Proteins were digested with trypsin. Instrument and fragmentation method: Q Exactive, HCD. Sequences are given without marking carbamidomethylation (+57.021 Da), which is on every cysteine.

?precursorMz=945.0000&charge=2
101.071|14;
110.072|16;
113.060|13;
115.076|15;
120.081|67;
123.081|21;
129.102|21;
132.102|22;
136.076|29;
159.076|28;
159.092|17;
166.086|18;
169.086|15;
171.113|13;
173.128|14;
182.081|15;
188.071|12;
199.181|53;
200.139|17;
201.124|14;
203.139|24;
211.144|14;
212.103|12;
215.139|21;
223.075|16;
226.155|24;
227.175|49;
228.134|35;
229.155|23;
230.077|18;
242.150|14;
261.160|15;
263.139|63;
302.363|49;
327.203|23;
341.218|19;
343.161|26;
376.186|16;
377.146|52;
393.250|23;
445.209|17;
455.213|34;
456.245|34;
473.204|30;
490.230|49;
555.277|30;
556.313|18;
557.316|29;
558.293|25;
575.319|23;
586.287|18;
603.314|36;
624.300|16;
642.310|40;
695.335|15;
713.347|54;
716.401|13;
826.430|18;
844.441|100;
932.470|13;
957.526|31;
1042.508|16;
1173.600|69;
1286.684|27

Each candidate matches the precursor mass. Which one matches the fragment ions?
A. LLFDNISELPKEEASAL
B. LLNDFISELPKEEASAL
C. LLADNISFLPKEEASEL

Pick B, LLNDFISELPKEEASAL.

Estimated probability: 99%
Peaks accounted for: {"132.102": "y1", "203.139": "y2", "844.441": "y8", "957.526": "y9", "1173.600": "y11", "1286.684": "y12", "227.175": "b2", "341.218": "b3", "456.245": "b4", "603.314": "b5", "716.401": "b6", "932.470": "b8", "826.430": "y8-18", "586.287": "b5-17", "199.181": "a2", "575.319": "a5", "343.161": "internal LND", "376.186": "internal DFI", "377.146": "internal NDF", "490.230": "internal LNDF", "555.277": "internal PKEEA", "642.310": "internal PKEEAS", "120.081": "Imm-F"}